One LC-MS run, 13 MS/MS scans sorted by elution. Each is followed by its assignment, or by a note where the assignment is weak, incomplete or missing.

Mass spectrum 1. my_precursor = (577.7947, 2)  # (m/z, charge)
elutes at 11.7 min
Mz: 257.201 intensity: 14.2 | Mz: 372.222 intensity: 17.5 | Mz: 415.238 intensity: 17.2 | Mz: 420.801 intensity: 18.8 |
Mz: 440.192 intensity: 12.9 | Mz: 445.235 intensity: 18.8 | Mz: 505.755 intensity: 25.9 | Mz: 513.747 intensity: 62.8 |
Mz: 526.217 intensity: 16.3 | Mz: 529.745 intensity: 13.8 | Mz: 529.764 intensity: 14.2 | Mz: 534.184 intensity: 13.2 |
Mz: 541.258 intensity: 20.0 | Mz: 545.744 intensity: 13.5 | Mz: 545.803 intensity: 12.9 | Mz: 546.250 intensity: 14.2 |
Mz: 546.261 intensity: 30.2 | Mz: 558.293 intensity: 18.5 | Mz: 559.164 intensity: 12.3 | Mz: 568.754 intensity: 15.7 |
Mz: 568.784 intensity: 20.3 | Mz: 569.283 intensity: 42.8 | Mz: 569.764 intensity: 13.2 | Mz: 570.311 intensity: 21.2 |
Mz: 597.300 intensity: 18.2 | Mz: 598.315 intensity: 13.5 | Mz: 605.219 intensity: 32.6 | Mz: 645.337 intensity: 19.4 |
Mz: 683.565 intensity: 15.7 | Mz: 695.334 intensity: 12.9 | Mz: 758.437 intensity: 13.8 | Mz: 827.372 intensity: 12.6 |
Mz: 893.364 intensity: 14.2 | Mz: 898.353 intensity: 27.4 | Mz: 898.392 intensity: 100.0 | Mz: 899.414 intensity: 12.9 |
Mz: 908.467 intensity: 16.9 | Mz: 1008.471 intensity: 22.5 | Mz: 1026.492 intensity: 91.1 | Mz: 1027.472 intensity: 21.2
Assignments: 257.20 = b2; 372.22 = b3; 513.75 = y8^2+; 541.26 = b5-NH3; 558.29 = b5; 568.78 = prec-H2O^2+; 569.28 = prec-NH3^2+; 597.30 = y4; 898.39 = y7; 1008.47 = b8; 1026.49 = y8
Best hit: KKDADTW[+15.9949]FK (about even, 50%) or anything else (about even, 50%)
Measured neutral mass: 1153.575 Da

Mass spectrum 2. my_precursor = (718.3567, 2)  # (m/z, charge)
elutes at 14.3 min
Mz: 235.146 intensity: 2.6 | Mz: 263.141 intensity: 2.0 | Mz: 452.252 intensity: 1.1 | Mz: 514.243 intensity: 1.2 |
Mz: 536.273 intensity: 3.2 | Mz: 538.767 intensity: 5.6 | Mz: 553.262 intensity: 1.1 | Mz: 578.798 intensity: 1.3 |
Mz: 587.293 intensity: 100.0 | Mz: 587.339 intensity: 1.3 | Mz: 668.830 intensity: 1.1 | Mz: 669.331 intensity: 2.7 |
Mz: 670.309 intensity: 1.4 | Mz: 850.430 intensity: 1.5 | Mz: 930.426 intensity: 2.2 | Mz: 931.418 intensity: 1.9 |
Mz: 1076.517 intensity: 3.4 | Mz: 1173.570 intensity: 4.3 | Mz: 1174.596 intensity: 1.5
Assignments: 235.15 = a2; 263.14 = b2; 452.25 = int PPEK; 536.27 = y4; 538.77 = y9^2+; 587.29 = y10^2+; 668.83 = y11^2+; 670.31 = int PEKGEE; 850.43 = y7; 1076.52 = y9; 1173.57 = y10
Best hit: VYPPEKGEEYPK (highly likely, 90%)
Measured neutral mass: 1434.699 Da

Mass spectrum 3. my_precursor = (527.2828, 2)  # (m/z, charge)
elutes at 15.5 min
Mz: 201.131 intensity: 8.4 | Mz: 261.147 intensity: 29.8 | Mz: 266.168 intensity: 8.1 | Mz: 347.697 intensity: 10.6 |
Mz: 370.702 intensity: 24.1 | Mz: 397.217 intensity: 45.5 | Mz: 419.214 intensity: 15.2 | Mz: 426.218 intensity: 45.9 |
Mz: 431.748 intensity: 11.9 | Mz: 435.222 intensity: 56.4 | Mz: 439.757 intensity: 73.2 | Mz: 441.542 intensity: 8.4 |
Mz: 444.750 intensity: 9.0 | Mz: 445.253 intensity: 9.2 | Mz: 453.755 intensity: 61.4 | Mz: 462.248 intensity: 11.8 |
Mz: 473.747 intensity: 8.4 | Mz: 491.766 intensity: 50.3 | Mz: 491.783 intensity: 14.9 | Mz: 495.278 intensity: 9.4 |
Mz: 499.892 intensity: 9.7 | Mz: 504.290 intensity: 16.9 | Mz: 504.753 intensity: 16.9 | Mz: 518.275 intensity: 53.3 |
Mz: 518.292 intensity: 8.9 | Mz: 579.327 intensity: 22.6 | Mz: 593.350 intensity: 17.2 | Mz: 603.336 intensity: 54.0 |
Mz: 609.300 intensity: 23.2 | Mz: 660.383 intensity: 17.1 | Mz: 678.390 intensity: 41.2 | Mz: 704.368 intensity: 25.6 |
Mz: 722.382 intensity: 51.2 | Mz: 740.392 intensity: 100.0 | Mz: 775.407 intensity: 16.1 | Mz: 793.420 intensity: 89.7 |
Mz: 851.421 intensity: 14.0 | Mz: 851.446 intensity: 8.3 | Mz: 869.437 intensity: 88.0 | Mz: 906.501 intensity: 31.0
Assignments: 261.15 = y2; 370.70 = y6^2+; 397.22 = b7^2+; 426.22 = y7-H2O^2+; 435.22 = y7^2+; 444.75 = b8-H2O^2+; 445.25 = b8-H2O^2+ isotope; 453.76 = b8^2+; 491.77 = y8^2+; 518.28 = prec-H2O^2+; 579.33 = b5; 603.34 = y5; 660.38 = b6-H2O; 678.39 = b6; 722.38 = y6-H2O; 740.39 = y6; 775.41 = b7-H2O; 793.42 = b7; 851.42 = y7-H2O; 869.44 = y7; 906.50 = b8
Best hit: ALEHKVDLE (almost certain, 99%)
Measured neutral mass: 1052.551 Da

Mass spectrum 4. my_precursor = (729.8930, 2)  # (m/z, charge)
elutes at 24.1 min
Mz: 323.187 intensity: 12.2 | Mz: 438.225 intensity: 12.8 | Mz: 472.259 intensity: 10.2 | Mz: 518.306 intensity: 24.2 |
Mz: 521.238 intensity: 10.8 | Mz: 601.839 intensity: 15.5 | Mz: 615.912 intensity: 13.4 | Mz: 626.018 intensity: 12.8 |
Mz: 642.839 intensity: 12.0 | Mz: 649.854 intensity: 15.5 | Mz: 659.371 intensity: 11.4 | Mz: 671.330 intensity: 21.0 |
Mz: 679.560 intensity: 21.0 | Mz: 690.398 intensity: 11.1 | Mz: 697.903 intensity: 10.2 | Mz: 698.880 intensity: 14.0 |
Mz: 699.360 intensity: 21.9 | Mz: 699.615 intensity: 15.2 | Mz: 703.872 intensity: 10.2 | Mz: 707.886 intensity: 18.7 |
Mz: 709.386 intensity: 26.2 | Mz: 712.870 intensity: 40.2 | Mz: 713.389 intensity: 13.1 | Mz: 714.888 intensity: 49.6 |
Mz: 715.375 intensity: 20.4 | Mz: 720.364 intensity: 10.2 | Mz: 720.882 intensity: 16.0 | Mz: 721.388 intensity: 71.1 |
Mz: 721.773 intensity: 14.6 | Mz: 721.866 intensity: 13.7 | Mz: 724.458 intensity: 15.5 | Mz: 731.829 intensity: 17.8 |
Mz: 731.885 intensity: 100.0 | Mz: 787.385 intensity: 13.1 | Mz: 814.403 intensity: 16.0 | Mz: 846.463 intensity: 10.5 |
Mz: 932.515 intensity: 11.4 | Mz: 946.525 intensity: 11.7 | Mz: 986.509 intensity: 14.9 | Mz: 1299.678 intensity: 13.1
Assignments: 518.31 = y4; 642.84 = b12^2+; 671.33 = b7; 720.88 = prec-H2O^2+; 721.39 = prec-NH3^2+; 946.53 = y8; 986.51 = y9-NH3
Best hit: [+57.0215]-SPTLGASNRPFVR (less likely, 35%) or anything else (more likely than not, 65%)
Measured neutral mass: 1457.771 Da

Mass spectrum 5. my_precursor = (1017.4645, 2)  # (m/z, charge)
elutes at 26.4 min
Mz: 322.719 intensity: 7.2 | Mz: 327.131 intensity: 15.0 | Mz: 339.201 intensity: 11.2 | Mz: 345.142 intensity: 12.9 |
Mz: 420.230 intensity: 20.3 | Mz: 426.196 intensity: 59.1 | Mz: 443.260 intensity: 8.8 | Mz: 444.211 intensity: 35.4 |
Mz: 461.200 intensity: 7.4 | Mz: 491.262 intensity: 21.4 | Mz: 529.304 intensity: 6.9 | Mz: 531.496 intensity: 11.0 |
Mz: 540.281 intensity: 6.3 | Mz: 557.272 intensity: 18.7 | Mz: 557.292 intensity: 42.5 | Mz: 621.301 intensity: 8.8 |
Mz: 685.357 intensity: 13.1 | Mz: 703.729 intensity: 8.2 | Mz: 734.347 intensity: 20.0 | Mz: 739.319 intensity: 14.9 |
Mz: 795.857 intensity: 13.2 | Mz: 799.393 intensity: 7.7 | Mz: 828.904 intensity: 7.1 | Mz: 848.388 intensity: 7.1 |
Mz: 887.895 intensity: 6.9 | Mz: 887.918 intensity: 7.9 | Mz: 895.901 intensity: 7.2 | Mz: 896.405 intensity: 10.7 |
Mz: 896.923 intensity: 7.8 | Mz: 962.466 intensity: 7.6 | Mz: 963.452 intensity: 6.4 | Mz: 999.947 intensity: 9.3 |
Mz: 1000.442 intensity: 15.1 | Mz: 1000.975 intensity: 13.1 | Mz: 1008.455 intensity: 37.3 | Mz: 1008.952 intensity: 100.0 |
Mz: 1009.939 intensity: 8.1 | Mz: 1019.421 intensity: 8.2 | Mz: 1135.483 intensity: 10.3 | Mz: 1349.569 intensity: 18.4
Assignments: 327.13 = b3-H2O; 345.14 = b3; 420.23 = y3; 426.20 = b4-H2O; 444.21 = b4; 491.26 = y4; 557.29 = b5; 685.36 = b6; 734.35 = y6; 739.32 = y13^2+; 795.86 = y14^2+; 799.39 = b7; 848.39 = y7; 1008.46 = prec-H2O^2+; 1008.95 = prec-NH3^2+; 1349.57 = y12
Best hit: DQTVIQNTDGNNNEAW[+15.9949]AK (about even, 60%) or anything else (about even, 40%)
Measured neutral mass: 2032.914 Da

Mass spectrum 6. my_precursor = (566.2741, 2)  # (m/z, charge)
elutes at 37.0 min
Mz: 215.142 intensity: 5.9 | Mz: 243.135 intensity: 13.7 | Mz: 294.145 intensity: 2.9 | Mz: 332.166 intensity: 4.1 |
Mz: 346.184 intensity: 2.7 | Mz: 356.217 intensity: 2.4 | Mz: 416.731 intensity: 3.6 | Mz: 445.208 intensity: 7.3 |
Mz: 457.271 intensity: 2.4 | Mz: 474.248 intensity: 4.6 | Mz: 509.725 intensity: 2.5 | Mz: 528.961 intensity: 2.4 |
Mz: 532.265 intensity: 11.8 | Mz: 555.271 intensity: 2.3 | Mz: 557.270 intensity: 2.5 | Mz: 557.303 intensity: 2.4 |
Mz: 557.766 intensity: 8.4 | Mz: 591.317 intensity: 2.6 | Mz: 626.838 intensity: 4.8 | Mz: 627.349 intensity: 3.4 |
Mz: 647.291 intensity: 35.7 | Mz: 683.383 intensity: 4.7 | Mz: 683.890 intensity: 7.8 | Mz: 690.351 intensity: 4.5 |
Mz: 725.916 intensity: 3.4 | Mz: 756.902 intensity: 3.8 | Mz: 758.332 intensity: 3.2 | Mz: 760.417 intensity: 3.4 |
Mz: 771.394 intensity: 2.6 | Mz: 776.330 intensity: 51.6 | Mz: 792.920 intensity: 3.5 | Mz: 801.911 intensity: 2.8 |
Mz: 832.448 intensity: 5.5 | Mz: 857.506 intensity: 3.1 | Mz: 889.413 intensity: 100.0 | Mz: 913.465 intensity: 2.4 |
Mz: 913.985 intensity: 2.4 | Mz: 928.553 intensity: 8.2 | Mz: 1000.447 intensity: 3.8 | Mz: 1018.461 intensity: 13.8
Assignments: 215.14 = a2; 243.14 = b2; 346.18 = y3; 356.22 = b3; 445.21 = y7^2+; 509.73 = y8^2+; 532.27 = y4; 557.27 = prec-H2O^2+; 557.77 = prec-NH3^2+; 647.29 = y5; 758.33 = y6-H2O; 776.33 = y6; 889.41 = y7; 1000.45 = y8-H2O; 1018.46 = y8
Best hit: IQ[+0.9840]LEDWNGR (almost certain, 99%)
Measured neutral mass: 1130.534 Da

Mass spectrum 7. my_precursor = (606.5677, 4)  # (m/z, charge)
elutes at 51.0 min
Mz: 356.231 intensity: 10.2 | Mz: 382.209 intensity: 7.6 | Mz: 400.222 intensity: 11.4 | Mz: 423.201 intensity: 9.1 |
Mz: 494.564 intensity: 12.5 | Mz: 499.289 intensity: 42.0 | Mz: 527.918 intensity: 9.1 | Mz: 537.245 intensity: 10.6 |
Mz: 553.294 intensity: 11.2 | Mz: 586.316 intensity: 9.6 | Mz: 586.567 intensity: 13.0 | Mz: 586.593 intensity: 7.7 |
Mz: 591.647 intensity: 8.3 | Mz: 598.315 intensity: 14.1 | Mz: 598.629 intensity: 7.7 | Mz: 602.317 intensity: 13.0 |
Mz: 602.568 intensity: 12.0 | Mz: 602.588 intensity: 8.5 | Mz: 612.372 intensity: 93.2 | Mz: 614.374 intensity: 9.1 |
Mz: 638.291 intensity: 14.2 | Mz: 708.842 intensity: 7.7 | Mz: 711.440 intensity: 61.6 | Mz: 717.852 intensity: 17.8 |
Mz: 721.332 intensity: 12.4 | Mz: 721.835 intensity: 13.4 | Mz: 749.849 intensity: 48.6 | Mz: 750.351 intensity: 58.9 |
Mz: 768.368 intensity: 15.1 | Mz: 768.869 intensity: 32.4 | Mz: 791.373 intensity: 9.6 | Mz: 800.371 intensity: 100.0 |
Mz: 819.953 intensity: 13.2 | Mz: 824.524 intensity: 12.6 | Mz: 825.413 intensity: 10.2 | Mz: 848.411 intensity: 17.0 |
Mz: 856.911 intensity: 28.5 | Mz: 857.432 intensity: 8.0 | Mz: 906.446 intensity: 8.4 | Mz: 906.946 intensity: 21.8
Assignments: 382.21 = b4-H2O; 400.22 = b4; 423.20 = y3; 499.29 = b5; 537.25 = y4; 602.32 = prec-NH3^4+; 602.57 = prec-NH3^4+ isotope; 612.37 = b6; 638.29 = y5; 711.44 = b7; 717.85 = y13-CH4SO^2+; 721.33 = y12^2+; 721.84 = y12^2+ isotope; 749.85 = y13^2+; 750.35 = y13^2+ isotope; 768.37 = y14-CH4SO^2+; 800.37 = y14^2+; 819.95 = b16^2+; 824.52 = b8; 856.91 = y15^2+; 906.45 = y16^2+
Best hit: KGDVVIVLTGWRP[+15.9949]GSGFTNTM[+15.9949]R (about even, 40%) or KGDVVIVLTGW[+15.9949]RPGSGFTNTM[+15.9949]R (less likely, 30%) or anything else (less likely, 30%)
The site of the modification is ambiguous.
Measured neutral mass: 2422.242 Da

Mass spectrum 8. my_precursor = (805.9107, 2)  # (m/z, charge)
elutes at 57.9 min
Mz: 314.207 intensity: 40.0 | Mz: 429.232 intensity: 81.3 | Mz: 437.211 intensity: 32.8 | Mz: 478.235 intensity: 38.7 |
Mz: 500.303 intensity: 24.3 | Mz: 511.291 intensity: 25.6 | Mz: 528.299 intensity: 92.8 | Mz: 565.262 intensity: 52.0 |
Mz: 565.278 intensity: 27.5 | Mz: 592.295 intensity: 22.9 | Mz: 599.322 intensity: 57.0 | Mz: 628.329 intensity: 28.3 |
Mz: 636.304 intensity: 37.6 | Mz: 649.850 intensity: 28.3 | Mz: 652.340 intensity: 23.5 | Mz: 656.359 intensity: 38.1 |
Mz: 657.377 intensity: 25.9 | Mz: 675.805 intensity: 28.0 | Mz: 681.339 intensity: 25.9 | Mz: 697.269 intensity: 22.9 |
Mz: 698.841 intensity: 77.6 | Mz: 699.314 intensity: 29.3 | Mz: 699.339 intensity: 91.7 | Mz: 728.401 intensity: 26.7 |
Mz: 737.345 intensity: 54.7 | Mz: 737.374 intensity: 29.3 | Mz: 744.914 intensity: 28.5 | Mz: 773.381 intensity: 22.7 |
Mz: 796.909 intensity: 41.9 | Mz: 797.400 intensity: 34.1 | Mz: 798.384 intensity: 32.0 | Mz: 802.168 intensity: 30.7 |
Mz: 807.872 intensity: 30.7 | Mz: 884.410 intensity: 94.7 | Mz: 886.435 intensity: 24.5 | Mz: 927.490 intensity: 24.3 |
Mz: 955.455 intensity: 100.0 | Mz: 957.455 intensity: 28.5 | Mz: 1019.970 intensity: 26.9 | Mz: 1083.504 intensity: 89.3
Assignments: 314.21 = b3; 429.23 = b4; 478.24 = y3; 528.30 = b5; 565.26 = y4; 636.30 = y5; 656.36 = b6; 698.84 = y12^2+; 699.34 = y12^2+ isotope; 737.35 = y6; 796.91 = prec-H2O^2+; 797.40 = prec-NH3^2+; 884.41 = y7; 955.46 = y8; 1083.50 = y9
Best hit: TIVDVQAFTASW[+15.9949]EK (more likely than not, 70%) or anything else (less likely, 30%)
Measured neutral mass: 1609.807 Da

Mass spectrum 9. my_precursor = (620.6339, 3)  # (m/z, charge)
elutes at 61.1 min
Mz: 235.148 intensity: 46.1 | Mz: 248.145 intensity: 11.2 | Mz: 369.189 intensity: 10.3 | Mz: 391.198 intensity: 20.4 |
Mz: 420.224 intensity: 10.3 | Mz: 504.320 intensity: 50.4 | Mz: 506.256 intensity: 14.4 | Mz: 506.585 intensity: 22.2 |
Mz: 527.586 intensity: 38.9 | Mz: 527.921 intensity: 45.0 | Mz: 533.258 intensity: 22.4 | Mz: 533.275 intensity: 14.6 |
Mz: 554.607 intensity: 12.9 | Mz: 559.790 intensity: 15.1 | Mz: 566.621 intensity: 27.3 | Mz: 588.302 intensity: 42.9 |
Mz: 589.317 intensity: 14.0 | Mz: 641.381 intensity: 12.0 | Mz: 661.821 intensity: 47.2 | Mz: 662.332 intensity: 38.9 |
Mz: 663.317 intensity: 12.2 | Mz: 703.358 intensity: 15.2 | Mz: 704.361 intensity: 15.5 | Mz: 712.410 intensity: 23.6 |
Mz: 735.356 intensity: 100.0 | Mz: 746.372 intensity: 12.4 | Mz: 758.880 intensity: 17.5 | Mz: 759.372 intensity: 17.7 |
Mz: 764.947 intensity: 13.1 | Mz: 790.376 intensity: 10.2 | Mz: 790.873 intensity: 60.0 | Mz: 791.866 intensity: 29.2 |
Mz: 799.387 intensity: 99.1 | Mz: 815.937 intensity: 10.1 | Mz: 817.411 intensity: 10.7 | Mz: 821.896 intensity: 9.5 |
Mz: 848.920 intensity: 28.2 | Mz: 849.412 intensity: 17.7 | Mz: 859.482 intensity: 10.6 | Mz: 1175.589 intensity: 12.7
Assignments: 235.15 = a2; 391.20 = b3; 504.32 = y4; 533.26 = y13^3+; 559.79 = y9^2+; 588.30 = y10^2+; 641.38 = y5; 661.82 = y11^2+; 703.36 = y12-CH4SO^2+; 712.41 = y6; 735.36 = y12^2+; 790.87 = y13-NH3^2+; 799.39 = y13^2+; 848.92 = y14^2+; 859.48 = y7; 1175.59 = y10
Best hit: YVQFM[+15.9949]GGW[+15.9949]FAHPIFK (more likely than not, 75%) or anything else (less likely, 25%)
Measured neutral mass: 1858.880 Da

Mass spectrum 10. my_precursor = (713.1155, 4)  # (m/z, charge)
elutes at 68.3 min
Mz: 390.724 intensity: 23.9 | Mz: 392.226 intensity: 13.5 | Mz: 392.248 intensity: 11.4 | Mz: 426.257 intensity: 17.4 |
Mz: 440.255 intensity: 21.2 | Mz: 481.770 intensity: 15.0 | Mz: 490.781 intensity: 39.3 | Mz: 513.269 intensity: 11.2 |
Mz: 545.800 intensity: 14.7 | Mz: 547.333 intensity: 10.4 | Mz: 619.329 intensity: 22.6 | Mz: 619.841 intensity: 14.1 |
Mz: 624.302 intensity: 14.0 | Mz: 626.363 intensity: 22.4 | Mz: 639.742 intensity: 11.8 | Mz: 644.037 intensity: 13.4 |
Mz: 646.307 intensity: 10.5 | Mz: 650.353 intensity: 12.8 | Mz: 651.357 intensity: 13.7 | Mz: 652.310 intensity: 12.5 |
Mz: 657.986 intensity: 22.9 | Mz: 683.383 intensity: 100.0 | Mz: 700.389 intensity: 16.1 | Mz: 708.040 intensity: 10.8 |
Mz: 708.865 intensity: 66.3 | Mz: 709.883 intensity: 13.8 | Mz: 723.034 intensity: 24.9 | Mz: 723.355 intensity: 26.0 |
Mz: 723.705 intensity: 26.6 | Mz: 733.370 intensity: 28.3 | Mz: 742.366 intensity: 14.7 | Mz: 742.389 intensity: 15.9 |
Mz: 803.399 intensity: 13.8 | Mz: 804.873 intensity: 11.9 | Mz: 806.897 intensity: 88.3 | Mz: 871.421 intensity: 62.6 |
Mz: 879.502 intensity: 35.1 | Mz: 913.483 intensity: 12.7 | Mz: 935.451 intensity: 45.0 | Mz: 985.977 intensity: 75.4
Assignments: 390.72 = b7^2+; 440.26 = b8^2+; 481.77 = b9-H2O^2+; 490.78 = b9^2+; 513.27 = b4; 545.80 = b10-H2O^2+; 619.33 = b11^2+; 626.36 = b5; 683.38 = b6; 708.87 = prec-NH3^4+; 723.03 = y18^3+; 733.37 = y12^2+; 806.90 = y13^2+; 871.42 = y14^2+; 879.50 = b8; 935.45 = y15^2+; 985.98 = y16^2+
Best hit: VREQLGPVTQEFW[+3.9949]DNLEKETASLR (less likely, 35%) or anything else (more likely than not, 65%)
Measured neutral mass: 2848.433 Da

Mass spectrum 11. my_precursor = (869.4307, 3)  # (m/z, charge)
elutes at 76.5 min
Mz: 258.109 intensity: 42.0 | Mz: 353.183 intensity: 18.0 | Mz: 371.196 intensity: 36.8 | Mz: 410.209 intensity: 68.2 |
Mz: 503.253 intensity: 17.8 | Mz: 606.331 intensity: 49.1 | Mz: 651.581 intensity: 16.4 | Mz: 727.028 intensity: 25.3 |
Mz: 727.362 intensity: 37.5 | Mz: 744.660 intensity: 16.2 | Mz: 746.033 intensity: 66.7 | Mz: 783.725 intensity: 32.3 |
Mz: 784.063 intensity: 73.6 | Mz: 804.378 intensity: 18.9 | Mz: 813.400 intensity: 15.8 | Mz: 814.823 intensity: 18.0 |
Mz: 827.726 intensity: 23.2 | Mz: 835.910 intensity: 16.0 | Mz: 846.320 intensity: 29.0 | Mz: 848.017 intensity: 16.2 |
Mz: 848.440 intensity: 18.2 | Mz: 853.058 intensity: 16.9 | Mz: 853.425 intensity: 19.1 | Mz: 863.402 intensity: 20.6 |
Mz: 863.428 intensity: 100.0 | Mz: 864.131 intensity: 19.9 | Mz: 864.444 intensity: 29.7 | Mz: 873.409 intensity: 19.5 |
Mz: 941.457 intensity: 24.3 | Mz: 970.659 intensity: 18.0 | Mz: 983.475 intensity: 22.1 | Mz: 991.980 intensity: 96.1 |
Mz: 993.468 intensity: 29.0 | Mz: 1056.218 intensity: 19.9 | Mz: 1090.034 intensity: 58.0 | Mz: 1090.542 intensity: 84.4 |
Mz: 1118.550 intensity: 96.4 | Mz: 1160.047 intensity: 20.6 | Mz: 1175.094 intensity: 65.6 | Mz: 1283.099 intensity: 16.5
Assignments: 258.11 = b2; 353.18 = b3-H2O; 371.20 = b3; 410.21 = b4-H2O; 606.33 = b6-H2O; 746.03 = y19^3+; 863.43 = prec-H2O^3+; 941.46 = y15^2+; 983.48 = y16-NH3^2+; 991.98 = y16^2+; 1090.03 = y18^2+; 1090.54 = y18^2+ isotope; 1118.55 = y19^2+; 1160.05 = b20^2+; 1175.09 = y20^2+
Best hit: EQLGPVTQEFW[+15.9949]DNLEKETASLR (less likely, 30%) or anything else (more likely than not, 70%)
Measured neutral mass: 2605.270 Da

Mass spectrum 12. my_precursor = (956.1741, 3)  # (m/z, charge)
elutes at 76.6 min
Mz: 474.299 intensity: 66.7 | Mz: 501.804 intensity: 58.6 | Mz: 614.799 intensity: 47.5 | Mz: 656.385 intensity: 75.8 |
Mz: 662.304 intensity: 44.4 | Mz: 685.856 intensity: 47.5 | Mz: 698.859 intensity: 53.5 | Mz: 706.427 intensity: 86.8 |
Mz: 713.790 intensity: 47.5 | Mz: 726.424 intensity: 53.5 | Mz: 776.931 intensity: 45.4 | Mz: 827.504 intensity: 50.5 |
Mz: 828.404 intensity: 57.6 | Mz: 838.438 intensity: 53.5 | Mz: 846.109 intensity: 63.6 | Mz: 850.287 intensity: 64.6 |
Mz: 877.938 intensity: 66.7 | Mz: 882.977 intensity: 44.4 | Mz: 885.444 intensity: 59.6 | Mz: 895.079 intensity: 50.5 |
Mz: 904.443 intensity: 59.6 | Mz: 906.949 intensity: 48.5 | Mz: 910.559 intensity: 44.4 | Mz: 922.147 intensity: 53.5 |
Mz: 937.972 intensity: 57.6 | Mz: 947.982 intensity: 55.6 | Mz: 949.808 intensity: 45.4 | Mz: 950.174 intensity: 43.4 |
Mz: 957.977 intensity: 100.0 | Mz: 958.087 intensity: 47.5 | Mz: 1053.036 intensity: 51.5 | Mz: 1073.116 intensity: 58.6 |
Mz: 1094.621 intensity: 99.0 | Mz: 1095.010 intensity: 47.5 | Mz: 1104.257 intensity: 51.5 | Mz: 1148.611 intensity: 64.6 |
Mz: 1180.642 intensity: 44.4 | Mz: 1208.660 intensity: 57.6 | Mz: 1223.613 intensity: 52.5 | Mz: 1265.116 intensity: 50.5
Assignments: 474.30 = y4; 828.40 = b15-H2O^2+; 877.94 = b16-H2O^2+; 950.17 = prec-H2O^3+; 1094.62 = y10
Best hit: EKYLTW[+15.9949]GPLPEAGQSVTTFAVTSVLR (less likely, 35%) or anything else (more likely than not, 65%)
Measured neutral mass: 2865.500 Da

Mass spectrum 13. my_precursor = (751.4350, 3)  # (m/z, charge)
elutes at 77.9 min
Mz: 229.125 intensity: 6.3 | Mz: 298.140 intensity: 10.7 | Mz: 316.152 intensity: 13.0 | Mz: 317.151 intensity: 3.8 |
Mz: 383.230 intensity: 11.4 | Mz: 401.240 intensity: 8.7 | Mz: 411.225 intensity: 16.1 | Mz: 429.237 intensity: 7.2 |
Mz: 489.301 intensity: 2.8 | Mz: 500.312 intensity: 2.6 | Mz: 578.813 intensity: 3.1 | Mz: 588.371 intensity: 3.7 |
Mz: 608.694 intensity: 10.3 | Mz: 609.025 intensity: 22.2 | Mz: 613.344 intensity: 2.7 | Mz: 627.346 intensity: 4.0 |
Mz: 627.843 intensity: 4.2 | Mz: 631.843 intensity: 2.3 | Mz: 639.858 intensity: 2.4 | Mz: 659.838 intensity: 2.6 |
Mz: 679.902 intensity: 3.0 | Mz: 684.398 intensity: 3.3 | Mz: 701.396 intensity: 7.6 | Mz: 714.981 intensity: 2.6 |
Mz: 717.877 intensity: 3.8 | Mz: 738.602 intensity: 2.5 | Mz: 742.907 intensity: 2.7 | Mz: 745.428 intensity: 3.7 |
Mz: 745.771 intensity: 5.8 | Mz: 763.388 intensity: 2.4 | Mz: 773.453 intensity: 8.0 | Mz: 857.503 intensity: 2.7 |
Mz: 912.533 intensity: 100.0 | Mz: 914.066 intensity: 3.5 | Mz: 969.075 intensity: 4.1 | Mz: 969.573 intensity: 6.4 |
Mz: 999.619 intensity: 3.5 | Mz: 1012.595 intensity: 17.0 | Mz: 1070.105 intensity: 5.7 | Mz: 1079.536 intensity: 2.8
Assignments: 298.14 = b3-H2O; 316.15 = b3; 401.24 = y4-NH3; 411.23 = b4-H2O; 429.24 = b4; 489.30 = y5; 500.31 = y10^2+; 588.37 = y6; 627.35 = b11^2+; 627.84 = b11^2+ isotope; 745.43 = prec-H2O^3+; 773.45 = y8; 912.53 = y17^2+; 969.08 = y18^2+; 969.57 = y18^2+ isotope; 999.62 = y10; 1012.60 = y19^2+; 1070.11 = y20^2+
Best hit: LDSLPEDTRLILLNAVALSAK (highly likely, 90%)
Measured neutral mass: 2251.283 Da

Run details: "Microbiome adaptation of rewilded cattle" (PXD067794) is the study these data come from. Source organism: Bos taurus. Microbial cells washed off faeces with tert-butanol/Tween buffer, bead-beaten in SDS lysis buffer, cleaned by SDS-PAGE, in-gel trypsin digestion; nano-LC-MS/MS on a timsTOF Pro. Sample details: material: feces; setting: rewilded free-ranging herd, forest and coastal foraging; extract: microbial cell protein, in-gel tryptic digest. Digestion of the proteins employed trypsin. The instrument in this experiment was timsTOF Pro.